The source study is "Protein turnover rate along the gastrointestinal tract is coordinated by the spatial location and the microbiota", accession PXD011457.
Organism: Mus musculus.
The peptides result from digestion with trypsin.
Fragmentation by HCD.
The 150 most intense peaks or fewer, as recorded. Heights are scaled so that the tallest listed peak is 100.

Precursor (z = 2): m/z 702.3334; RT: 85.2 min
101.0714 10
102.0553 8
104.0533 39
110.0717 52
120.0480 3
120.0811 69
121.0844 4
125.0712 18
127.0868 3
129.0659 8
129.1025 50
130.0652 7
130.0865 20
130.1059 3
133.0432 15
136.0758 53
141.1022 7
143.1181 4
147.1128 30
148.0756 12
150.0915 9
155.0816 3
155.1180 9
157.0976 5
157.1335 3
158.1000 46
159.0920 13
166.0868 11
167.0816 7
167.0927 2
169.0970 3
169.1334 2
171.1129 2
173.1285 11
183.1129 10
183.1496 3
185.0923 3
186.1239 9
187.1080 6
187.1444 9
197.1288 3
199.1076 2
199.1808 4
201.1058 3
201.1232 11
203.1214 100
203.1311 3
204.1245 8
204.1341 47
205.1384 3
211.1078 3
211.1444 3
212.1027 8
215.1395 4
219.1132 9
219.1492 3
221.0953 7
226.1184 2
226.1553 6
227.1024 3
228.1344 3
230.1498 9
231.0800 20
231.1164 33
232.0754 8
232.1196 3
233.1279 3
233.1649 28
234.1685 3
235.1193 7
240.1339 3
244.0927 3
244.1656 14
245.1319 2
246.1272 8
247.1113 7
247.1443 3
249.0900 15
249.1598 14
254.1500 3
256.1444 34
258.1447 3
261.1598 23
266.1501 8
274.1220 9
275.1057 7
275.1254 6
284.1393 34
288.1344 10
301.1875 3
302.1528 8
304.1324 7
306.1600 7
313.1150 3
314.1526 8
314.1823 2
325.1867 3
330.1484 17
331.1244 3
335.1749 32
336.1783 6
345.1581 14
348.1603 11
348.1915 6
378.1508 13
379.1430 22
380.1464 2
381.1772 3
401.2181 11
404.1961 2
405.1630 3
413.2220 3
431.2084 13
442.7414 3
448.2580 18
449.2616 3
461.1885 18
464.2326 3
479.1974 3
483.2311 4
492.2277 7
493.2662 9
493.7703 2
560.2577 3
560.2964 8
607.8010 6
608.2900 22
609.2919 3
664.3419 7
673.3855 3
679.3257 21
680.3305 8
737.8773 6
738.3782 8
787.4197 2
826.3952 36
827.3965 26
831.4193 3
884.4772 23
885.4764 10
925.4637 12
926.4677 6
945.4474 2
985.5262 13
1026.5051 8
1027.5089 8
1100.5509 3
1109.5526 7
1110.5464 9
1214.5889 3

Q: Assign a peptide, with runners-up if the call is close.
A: MVM(ox)TVFAC(cam)LMGK
Posterior probability: 90%
Lower-ranked matches: M(ox)VMTVFAC(cam)LMGK, 10%

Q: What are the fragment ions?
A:
104.0533	immonium M
120.0811	immonium F
121.0844	immonium F M+1
129.1025	y1-H2O
130.0865	y1-NH3
130.1059	y1-H2O M+1
133.0432	immonium C(cam)
147.1128	y1
186.1239	y2-H2O
187.1080	y2-NH3
203.1214	a2
204.1245	a2 M+1
204.1341	y2
205.1384	y2 M+1
231.1164	b2
232.1196	b2 M+1
302.1528	int(LMG)
314.1526	b3-CH4SO
330.1484	int(VM(ox)T-H2O)
335.1749	y3
336.1783	y3 M+1
345.1581	int(AC(cam)L)
348.1603	int(VM(ox)T)
348.1915	int(TVF)
378.1508	b3
379.1430	int(FAC(cam))
380.1464	int(FAC(cam)) M+1
405.1630	int(C(cam)LM)
448.2580	y4
449.2616	y4 M+1
461.1885	b4-H2O
479.1974	b4
492.2277	int(FAC(cam)L)
560.2577	b5-H2O
608.2900	y5
609.2919	y5 M+1
679.3257	y6
680.3305	y6 M+1
826.3952	y7
827.3965	y7 M+1
925.4637	y8
926.4677	y8 M+1
1026.5051	y9
1027.5089	y9 M+1
1109.5526	y10-CH4SO
1110.5464	y10-CH4SO M+1

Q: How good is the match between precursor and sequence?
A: The computed m/z is 702.3313; the error is therefore +2.9 ppm.